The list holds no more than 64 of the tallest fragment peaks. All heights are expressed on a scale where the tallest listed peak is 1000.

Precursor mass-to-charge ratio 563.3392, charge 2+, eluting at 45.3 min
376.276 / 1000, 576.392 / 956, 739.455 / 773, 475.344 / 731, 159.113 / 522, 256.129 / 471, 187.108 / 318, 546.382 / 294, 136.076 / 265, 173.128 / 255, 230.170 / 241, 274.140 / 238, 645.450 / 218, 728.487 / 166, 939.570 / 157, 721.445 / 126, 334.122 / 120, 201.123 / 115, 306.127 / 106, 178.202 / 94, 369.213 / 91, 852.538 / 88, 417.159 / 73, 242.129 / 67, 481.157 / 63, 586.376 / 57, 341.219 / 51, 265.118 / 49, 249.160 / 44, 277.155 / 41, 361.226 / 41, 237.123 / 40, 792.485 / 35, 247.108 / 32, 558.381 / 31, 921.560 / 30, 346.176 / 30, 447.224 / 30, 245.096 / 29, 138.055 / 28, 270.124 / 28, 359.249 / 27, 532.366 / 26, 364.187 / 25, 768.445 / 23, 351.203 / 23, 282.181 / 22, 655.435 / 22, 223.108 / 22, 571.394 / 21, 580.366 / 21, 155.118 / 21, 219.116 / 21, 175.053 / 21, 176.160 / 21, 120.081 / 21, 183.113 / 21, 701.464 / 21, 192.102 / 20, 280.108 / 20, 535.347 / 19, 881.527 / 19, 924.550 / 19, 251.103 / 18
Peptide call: SVSLYTVK[TMT6plex]
Conf.: 99%
Lower-ranked matches: n/a
Modifications: a TMT 6/10/11-plex tag on K8
Molecular formula: C49[13C]4H89N10[15N]O15
Error: -0.5 ppm
Matched intensity: 78%
Bond coverage: 6 of 7
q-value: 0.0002
Precursor neutral mass: 1124.664 Da
Peak labels:
imm Y 136.076
a2 159.113
int SL-CO 173.128
int SL-H2O 183.113
b2 187.108
int SL 201.123
cleaved tag 230.170
int YT-CO 237.123
int YT-H2O 247.108
int LY-CO 249.160
b3-H2O 256.129
int YT 265.118
b3 274.140
int LY 277.155
int SLY-H2O 346.176
y1-NH3 359.249
y4-H2O++ 361.226
int SLY 364.187
b4-H2O 369.213
y1 376.276
y2 475.344
y3-H2O 558.381
y3 576.392
y4-H2O 721.445
y4 739.455
y5 852.538
y6-H2O 921.560
y6 939.570

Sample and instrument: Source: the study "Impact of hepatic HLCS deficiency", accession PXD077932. Species of origin: Mus musculus. Recorded for this sample: run type: fraction series; material: liver; genotype: Hlcs floxed; time: 24 h fasted; tmt mix: eGFP-injected control and iCre-injected Hlcs liver knockout; fraction: 13. The digest was prepared with trypsin. Precursors were fragmented using HCD; instrument: Orbitrap Fusion Lumos.